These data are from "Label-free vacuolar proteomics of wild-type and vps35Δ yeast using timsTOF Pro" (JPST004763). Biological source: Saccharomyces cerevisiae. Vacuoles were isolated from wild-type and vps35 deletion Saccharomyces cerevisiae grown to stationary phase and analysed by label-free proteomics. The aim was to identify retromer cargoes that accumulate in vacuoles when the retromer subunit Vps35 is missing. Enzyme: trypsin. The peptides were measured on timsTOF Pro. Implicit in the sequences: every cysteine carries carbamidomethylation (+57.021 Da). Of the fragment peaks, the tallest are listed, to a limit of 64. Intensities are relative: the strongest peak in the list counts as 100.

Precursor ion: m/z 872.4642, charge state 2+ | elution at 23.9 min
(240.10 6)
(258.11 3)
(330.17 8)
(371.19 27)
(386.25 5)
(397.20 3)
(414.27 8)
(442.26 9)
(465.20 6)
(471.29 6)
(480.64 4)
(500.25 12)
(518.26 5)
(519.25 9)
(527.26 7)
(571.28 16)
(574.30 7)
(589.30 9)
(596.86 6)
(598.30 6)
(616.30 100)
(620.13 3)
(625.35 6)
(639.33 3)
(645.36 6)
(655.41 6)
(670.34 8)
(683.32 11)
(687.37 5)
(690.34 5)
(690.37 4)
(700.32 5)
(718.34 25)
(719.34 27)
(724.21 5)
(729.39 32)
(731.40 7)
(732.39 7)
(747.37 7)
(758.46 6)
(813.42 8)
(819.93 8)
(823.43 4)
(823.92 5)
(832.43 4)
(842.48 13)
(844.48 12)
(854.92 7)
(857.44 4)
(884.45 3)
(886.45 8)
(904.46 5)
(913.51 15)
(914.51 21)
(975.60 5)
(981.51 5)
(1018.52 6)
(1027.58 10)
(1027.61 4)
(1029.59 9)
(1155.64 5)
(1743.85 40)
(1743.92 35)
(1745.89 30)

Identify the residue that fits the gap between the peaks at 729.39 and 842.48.
The spacing of 113.09 matches leucine or isoleucine (L/I), whose residue mass is 113.08.

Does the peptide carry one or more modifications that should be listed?
Modifications to report: none.

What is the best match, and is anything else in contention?
EQLFAELAILPENTR
How sure: 0.99

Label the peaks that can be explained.
y(5) = 616.30, precursor = 1743.92, y(6) = 729.39, b(3) = 371.19, b(6) = 718.34, b(5)-H2O = 571.28, y(8) = 913.51, y(7) = 842.48, b(4)-H2O = 500.25, y(4) = 519.25, b(5) = 589.30, b(7)-H2O = 813.42, y(5)-H2O = 598.30, b(2)-H2O = 240.10, b(6)-H2O = 700.32, y(10) = 1155.64, b(4) = 518.26, y(12) 2+ = 687.37, b(2) = 258.11, b(8)-H2O = 884.45

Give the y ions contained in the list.
y4, y5, y6, y7, y8, y10 and y12.